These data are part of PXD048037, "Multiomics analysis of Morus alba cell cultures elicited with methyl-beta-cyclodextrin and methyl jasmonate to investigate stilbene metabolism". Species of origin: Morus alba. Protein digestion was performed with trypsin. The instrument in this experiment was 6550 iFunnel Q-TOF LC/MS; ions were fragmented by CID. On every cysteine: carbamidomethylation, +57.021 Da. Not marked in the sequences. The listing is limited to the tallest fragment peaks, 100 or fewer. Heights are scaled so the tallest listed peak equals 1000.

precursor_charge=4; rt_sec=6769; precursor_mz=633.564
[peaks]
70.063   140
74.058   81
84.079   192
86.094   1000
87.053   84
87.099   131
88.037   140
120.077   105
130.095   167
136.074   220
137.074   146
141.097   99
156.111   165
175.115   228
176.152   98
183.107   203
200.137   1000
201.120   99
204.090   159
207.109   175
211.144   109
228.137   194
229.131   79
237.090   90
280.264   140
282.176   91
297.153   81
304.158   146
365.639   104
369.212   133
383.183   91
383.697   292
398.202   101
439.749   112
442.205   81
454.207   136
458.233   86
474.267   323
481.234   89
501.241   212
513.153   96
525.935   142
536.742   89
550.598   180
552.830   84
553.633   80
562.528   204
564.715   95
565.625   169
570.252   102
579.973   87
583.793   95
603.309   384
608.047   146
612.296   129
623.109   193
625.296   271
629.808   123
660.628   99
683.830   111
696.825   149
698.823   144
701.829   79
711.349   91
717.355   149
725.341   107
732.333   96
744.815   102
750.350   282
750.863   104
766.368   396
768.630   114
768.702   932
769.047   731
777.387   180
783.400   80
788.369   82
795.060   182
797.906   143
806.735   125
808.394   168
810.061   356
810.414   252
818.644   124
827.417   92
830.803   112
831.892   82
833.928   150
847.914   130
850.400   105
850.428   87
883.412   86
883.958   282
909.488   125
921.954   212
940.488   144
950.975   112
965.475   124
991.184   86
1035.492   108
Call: NLSFVEAASLPLAIETAYEGLER plus a calcium ion in place of two protons (+37.947 Da), site not determined (0.40)
Annotation: 304.158: y2 | 474.267: y4 | 603.309: y5 | 766.368: y6 | 383.697: y6(2+) | 701.829: y12(2+) | 750.350: y13(2+) | 850.428: y15(2+) | 1035.492: y19(2+) | 228.137: b2 | 797.906: y14-18(2+) | 297.153: b3-18 | 200.137: a2 | 369.212: internal-ASLP | 70.063: immonium P | 86.094: immonium L/I | 136.074: immonium Y | 87.099: immonium L/I 13C